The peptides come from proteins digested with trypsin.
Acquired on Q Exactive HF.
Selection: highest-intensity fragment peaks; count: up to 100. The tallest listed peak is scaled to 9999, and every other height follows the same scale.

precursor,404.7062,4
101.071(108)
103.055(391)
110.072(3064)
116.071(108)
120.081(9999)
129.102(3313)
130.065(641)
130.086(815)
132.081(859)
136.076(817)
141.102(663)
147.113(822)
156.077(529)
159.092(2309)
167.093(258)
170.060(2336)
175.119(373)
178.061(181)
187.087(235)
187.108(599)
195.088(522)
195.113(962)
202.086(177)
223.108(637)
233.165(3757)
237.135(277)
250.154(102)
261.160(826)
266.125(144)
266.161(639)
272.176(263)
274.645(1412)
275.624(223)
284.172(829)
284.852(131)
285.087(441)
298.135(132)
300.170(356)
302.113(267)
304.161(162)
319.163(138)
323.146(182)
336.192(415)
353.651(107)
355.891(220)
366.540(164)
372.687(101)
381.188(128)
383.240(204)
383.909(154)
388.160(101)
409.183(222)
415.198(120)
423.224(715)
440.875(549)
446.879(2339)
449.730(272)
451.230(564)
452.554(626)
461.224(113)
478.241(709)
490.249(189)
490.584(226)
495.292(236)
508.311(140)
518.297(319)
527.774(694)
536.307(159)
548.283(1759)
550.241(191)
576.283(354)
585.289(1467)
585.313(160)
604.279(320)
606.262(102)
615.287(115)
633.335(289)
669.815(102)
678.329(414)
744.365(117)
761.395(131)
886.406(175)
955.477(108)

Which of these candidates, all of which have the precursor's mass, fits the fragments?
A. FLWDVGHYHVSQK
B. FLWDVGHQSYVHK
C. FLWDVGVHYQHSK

B, which is FLWDVGHQSYVHK. The b and y ions that match come to 12 for A, 15 for B and 12 for C.

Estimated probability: 0.99
Ion assignments:
ion	m/z
imm(Q)	101.071
imm(H)	110.072
imm(F)	120.081
y1-18	129.102
y1-17	130.086
imm(Y)	136.076
y1	147.113
imm(W)	159.092
int GH-28	167.093
int GH	195.088
a2	233.165
int VH	237.135
b2	261.160
int HQ	266.125
y2-18	266.161
int LW-28	272.176
y2	284.172
int LW	300.170
int WD	302.113
y8^3+	319.163
int GHQ	323.146
y6-17^2+	372.687
y3	383.240
int DVGH	409.183
int LWD	415.198
y7^2+	449.730
y11^3+	452.554
y8^2+	478.241
y12^3+	490.249
y12^3+ M+1	490.584
y9^2+	527.774
y10-18^2+	576.283
y10^2+	585.289
y5	633.335
y11-17^2+	669.815
y11^2+	678.329
y6-17	744.365
y6	761.395
y8	955.477